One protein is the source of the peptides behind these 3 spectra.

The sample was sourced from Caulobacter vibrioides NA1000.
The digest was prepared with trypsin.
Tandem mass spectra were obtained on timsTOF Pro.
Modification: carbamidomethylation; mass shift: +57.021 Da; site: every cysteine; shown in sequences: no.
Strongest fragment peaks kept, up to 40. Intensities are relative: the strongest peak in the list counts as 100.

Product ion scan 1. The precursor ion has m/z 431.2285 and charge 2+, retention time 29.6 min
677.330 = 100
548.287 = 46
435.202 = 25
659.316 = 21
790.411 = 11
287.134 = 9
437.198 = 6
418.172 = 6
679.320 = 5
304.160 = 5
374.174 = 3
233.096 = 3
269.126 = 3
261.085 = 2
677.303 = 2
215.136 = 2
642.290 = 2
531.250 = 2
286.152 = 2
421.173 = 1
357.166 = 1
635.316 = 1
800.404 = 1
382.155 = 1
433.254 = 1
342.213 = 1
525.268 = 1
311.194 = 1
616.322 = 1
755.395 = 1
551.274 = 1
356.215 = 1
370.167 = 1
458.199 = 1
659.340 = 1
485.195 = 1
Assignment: ALELMER (confidence 99%)
Annotated peaks: 286.152: y2-H2O, 287.134: y2-NH3, 304.160: y2, 356.215: internal LEL, 374.174: internal ELM, 418.172: y3-NH3, 435.202: y3, 548.287: y4, 659.316: y5-H2O, 677.330: y5, 790.411: y6

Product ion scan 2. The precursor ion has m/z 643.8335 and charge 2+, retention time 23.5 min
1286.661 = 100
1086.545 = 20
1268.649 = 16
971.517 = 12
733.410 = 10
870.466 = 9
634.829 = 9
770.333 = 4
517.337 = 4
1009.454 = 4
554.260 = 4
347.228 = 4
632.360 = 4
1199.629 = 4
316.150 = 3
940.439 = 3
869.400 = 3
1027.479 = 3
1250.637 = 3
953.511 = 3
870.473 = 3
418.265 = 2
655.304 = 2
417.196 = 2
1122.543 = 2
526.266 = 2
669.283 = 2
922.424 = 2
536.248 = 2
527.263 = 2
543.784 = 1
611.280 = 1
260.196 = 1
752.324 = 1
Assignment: SLDTHTDVASIK (confidence 99%)
Annotated peaks: 260.196: y2, 316.150: b3, 347.228: y3, 417.196: b4, 418.265: y4, 517.337: y5, 526.266: a5, 536.248: b5-H2O, 543.784: y10++, 554.260: b5, 632.360: y6, 634.829: parent-H2O++, 655.304: b6, 733.410: y7, 752.324: b7-H2O, 770.333: b7, 869.400: b8, 870.466: y8, 922.424: b9-H2O, 940.439: b9, 953.511: y9-H2O, 971.517: y9, 1009.454: b10-H2O, 1027.479: b10, 1086.545: y10, 1122.543: b11-H2O, 1199.629: y11, 1286.661: parent

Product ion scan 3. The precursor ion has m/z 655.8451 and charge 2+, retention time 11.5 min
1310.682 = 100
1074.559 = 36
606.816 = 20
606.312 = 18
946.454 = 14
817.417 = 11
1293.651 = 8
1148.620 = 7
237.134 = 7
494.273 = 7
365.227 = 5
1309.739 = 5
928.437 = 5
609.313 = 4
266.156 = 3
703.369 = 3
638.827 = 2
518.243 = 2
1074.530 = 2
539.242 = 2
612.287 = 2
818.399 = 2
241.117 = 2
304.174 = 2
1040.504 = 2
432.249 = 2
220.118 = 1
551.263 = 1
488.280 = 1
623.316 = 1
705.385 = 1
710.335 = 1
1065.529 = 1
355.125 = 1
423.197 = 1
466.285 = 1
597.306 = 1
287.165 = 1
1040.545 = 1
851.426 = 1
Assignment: VHKENQSLEAR (confidence 99%)
Annotated peaks: 237.134: b2, 365.227: b3, 488.280: y4, 494.273: b4, 597.306: y10-H2O++, 606.312: y10++, 606.816: y10++ isotope, 703.369: y6, 817.417: y7, 928.437: y8-H2O, 946.454: y8, 1065.529: b9, 1074.559: y9, 1310.682: parent

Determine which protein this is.
diguanylate cyclase (dgcB, A0A0H3CAN8).

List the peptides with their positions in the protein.
ALELMER (20-26), SLDTHTDVASIK (124-135), VHKENQSLEAR (148-158).

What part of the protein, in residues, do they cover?
Out of 353 residues, 30; that is 8%.